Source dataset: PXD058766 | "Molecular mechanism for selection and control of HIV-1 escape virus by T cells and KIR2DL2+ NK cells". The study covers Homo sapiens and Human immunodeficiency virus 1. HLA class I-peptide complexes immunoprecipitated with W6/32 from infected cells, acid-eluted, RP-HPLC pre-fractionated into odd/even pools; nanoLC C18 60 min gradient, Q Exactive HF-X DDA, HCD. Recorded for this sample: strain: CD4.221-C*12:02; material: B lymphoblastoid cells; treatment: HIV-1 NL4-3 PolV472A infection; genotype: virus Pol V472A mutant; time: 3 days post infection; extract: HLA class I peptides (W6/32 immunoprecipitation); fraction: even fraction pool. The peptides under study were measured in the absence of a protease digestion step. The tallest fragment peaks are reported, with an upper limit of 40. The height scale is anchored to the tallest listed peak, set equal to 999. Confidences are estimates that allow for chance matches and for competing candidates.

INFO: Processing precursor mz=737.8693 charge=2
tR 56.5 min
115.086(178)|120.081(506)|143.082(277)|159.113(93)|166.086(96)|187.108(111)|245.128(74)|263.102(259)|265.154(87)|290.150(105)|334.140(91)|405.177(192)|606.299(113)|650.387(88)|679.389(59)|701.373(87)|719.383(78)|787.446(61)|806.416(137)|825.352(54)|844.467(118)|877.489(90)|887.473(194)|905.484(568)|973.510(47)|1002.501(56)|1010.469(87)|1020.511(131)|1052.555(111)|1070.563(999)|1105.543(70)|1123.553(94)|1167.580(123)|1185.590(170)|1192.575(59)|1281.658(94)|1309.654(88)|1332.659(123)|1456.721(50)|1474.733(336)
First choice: AAFDPEGHGKISVF
Reliability: 0.99
Modified residues: none; Error: -0.8 ppm; Matched intensity: 76%; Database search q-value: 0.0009; Measured neutral mass: 1473.724 Da
Annotated peaks:
ion	m/z
a(2)	115.086
imm F	120.081
b(2)	143.082
internal SV-CO	159.113
y(1)	166.086
internal SV	187.108
internal FD	263.102
y(2)	265.154
b(3)	290.150
internal AFD	334.140
b(4)	405.177
internal PEGHGK	606.299
y(6)	650.387
y(7)	787.446
b(8)	825.352
y(8)	844.467
y(9)	973.510
b(10)	1010.469
y(10)-H2O	1052.555
y(10)	1070.563
b(11)-H2O	1105.543
b(11)	1123.553
y(11)-H2O	1167.580
y(11)	1185.590
b(12)-H2O	1192.575
a(13)	1281.658
b(13)	1309.654
y(12)	1332.659
precursor	1474.733